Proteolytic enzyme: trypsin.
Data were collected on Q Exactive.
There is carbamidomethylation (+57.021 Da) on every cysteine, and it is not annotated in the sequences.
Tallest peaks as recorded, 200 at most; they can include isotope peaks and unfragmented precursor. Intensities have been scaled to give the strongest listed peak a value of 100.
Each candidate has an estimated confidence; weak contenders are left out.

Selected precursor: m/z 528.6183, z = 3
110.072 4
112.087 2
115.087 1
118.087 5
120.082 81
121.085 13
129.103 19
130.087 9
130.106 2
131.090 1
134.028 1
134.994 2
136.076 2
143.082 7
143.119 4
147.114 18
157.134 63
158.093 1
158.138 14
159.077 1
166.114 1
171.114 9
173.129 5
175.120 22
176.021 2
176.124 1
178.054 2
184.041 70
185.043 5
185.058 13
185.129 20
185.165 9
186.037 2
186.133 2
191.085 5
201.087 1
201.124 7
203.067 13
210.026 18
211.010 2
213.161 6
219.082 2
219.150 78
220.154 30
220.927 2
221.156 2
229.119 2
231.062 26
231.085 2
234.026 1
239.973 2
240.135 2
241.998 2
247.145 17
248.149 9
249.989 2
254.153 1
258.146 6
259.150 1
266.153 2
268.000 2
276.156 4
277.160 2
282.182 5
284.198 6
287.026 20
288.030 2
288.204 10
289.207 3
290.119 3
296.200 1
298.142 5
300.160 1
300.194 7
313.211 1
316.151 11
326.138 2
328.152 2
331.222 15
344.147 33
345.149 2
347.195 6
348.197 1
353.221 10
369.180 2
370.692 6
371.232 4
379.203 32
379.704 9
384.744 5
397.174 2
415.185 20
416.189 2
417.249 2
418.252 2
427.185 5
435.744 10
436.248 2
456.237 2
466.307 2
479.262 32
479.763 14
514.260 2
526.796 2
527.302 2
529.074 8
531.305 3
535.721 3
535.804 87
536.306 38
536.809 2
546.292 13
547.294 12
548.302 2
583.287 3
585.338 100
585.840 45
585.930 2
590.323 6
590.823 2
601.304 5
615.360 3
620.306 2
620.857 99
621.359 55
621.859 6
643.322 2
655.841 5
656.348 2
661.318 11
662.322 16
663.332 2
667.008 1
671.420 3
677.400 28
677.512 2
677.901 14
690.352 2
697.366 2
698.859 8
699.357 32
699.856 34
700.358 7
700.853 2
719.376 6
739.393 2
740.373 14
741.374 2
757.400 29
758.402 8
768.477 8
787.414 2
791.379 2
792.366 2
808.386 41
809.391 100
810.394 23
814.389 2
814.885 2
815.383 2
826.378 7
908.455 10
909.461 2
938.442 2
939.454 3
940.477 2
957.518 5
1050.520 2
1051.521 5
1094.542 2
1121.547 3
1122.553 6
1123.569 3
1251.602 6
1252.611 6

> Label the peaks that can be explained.
112.087,imm(R-NH3)
158.093,y1-NH3
166.114,y2^2
175.120,y1
176.124,y1 M+1
203.067,a2
231.062,b2
266.153,y4^2
282.182,internal-VLS-H2O
284.198,internal-LAV
298.142,internal-PEA
300.194,internal-VLS
313.211,y2-H2O
316.151,a3
326.138,b3-H2O
331.222,y2
344.147,b3
345.149,b3 M+1
370.692,y6-NH3^2
371.232,internal-AVLS
379.203,y6^2
379.704,y6^2 M+1
397.174,b4-H2O
415.185,b4
416.189,b4 M+1
427.185,internal-PEAE
435.744,y7^2
436.248,y7^2 M+1
479.262,y8^2
479.763,y8^2 M+1
526.796,y9-H2O^2
527.302,y9-H2O^2 M+1
531.305,y4
535.804,y9^2
536.306,y9^2 M+1
536.809,y9^2 M+2
583.287,internal-PEAER
585.338,y10^2
585.840,y10^2 M+1
620.857,y11^2
621.359,y11^2 M+1
621.859,y11^2 M+2
643.322,y5-NH3
677.400,y12^2
677.901,y12^2 M+1
739.393,y6-H2O
740.373,y6-NH3
741.374,y6-NH3 M+1
757.400,y6
758.402,y6 M+1
957.518,y8

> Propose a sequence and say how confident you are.
  DDLAVLSIPEAERR, almost certain

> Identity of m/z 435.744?
m/z 435.744 represents y7^2, namely the last 7 residues (IPEAERR), charge 2+.